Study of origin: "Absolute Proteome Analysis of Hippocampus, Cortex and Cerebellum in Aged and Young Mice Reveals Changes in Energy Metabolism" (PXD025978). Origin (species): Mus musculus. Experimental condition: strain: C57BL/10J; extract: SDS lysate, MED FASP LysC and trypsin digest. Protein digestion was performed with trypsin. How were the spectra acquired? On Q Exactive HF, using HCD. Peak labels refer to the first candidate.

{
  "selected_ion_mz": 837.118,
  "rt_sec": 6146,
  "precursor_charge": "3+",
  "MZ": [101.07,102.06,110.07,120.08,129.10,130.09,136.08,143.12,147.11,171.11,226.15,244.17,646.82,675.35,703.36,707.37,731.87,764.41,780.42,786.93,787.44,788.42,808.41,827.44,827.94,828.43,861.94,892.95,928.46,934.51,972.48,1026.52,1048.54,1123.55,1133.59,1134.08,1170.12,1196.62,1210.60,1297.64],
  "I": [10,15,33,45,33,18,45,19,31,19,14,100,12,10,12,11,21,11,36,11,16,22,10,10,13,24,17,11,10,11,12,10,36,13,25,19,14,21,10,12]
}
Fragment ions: 147.11 [y_1], 244.17 [y_2], 787.44 [y_7], 934.51 [y_8], 1170.12 [y_20^2], 780.42 [y_20^3], 171.11 [b_2], 1196.62 [b_11], 731.87 [b_13^2], 788.42 [b_14^2], 861.94 [b_15^2], 1133.59 [b_20^2], 129.10 [y_1-18], 130.09 [y_1-17], 226.15 [y_2-18], 143.12 [a_2], 102.06 [immonium E], 110.07 [immonium H], 120.08 [immonium F]
Call: VAPSSEERNIIHELFLTTLDPK
Certainty: strong
Mods: none
Molecular formula: C112H181N29O36
Theoretical neutral mass: 2508.3224 Da